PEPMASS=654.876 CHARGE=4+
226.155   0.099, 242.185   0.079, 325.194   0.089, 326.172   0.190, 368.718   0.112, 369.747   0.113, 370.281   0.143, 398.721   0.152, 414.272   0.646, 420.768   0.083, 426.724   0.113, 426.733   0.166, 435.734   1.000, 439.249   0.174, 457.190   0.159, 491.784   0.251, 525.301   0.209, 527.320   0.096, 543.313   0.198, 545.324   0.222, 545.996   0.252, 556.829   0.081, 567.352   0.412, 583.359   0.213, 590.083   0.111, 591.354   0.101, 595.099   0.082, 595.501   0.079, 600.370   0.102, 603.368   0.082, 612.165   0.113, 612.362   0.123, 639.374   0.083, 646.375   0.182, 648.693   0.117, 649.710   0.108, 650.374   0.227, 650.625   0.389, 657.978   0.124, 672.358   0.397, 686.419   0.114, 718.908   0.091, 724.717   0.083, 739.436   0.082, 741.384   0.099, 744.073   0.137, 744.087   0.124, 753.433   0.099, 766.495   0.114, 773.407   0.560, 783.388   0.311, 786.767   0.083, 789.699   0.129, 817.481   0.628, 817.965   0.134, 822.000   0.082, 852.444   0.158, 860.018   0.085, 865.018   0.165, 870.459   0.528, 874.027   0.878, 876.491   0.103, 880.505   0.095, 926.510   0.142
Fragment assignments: 414.272 (y4+); 543.313 (y5+); 672.358 (y6+); 773.407 (y7+); 870.459 (y8+); 435.734 (y8++); 718.908 (y13++); 242.185 (b2+); 370.281 (b3+); 491.784 (b9++); 817.481 (b15++); 545.324 (b15+++); 874.027 (b16++); 525.301 (y5-H2O+); 852.444 (y8-H2O+); 426.724 (y8-H2O++); 865.018 (b16-H2O++); 650.374 (precursor-H2O++++); 650.625 (precursor-NH3++++); 226.155 (KP internal); 326.172 (PID internal)
Interpretation: LKKPADITDVVKPIDLPTEEPKLG (prob. 90%)
Modified residues: none
Chemical formula: C119H202N28O37
Monoisotopic mass: 2615.4786 Da
Bond coverage: 10 of 23
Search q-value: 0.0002
Precursor neutral mass: 2615.475 Da

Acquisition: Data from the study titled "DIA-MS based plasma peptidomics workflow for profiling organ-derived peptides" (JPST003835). The sample under study is from Mus musculus. Conditions of this sample: material: pancreas; extract: endogenous peptide extract. These are peptides measured without any protease digest. Instrument used: timsTOF HT.